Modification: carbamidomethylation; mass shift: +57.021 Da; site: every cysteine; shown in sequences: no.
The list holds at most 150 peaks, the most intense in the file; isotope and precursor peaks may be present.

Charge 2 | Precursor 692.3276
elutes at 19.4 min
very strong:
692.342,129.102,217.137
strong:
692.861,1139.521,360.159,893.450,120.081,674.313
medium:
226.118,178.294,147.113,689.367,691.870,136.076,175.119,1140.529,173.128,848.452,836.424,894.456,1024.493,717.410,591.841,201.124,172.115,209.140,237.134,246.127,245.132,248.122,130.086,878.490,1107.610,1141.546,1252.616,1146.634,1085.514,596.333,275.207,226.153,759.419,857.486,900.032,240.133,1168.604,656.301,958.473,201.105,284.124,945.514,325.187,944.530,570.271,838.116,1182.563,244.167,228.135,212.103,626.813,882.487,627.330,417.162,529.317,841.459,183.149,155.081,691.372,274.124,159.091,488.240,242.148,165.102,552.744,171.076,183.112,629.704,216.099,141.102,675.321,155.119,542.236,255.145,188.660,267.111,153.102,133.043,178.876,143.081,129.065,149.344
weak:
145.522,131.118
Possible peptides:
1. MLDMGFGPEMKK - confident, 99%
Formula: C60H98N14O17S3 | Calculated monoisotopic mass: 1382.6397 Da | Explained intensity: 35% | Cleavages seen: 8 of 11 | Organism: Mus musculus | Neutral mass: 1382.641 Da
Annotated peaks:
m/z 129.102: y1-18
m/z 217.137: a2
m/z 1139.521: y10
m/z 360.159: b3
m/z 893.450: y8
m/z 120.081: Imm-F
m/z 147.113: y1
m/z 689.367: y6
m/z 1140.529: y10 13C
m/z 836.424: y7
m/z 894.456: y8 13C
m/z 1024.493: y9
m/z 245.132: b2
m/z 130.086: y1-17
m/z 1252.616: y11
m/z 275.207: y2
m/z 284.124: internal GPE
m/z 570.271: y10^2+
m/z 626.813: y11^2+

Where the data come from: The sample was obtained from Mus musculus. Protein cleavage by trypsin. Fragment spectra were generated by HCD and measured on LTQ Orbitrap Elite.